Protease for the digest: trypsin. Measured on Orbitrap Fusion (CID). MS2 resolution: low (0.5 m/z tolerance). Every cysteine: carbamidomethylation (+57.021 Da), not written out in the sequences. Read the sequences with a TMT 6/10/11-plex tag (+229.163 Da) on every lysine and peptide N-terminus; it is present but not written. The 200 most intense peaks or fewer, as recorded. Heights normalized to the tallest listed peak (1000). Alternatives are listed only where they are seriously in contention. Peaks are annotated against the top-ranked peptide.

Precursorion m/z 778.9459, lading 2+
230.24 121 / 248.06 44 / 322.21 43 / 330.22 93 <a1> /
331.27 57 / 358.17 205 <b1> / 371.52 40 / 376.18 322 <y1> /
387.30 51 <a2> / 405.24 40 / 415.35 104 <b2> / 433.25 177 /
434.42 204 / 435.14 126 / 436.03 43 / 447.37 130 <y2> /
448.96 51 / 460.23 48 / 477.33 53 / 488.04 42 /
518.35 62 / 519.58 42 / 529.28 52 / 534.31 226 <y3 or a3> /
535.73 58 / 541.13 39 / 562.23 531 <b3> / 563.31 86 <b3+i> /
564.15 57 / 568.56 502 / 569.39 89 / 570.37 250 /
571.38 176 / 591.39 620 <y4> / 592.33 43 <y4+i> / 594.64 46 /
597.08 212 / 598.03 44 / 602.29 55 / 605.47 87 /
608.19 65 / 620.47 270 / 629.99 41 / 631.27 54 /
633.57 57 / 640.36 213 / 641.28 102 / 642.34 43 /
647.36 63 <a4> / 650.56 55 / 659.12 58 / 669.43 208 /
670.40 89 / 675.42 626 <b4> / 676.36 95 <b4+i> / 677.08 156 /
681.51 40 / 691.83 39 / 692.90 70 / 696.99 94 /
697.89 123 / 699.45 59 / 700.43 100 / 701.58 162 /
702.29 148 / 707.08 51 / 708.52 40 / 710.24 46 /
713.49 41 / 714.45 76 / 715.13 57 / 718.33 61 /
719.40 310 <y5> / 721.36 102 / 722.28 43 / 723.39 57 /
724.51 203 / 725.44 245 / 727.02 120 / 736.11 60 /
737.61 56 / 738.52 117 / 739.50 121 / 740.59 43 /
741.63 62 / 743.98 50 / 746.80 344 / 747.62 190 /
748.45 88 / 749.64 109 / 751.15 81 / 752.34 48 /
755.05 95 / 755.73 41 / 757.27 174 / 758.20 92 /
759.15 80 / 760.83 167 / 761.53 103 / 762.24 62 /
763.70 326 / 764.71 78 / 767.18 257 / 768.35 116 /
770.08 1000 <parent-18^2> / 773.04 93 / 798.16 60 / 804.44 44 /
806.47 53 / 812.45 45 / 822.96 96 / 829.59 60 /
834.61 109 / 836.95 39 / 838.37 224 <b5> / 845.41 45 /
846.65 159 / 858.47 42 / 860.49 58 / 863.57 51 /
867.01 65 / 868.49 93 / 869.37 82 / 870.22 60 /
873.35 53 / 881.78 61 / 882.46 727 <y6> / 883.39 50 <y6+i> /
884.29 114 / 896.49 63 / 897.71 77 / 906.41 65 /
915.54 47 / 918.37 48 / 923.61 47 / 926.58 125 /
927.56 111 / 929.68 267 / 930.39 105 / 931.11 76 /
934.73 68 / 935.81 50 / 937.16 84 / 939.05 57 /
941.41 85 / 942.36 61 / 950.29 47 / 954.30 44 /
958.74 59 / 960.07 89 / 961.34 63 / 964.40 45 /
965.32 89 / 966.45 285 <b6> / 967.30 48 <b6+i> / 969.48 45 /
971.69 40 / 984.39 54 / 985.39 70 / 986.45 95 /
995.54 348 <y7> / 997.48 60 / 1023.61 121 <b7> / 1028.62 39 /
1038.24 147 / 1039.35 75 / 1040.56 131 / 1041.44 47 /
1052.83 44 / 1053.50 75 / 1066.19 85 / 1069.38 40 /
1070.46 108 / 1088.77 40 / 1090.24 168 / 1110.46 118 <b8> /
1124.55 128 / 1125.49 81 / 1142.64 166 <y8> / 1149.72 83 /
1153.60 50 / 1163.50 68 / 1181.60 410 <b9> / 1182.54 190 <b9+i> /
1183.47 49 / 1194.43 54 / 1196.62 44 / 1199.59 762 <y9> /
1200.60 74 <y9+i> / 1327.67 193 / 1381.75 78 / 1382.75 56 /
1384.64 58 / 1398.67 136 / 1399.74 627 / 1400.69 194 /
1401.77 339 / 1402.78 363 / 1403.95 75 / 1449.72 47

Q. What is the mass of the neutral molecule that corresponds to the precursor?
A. 1555.877 Da = 2 × (m/z − 1.00728).

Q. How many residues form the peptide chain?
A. 10 residues.

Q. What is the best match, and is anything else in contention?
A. QGFIYQGSAK [almost certain]

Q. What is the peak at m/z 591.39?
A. m/z 591.39: y4, the last 4 residues (GSAK), charge 1+.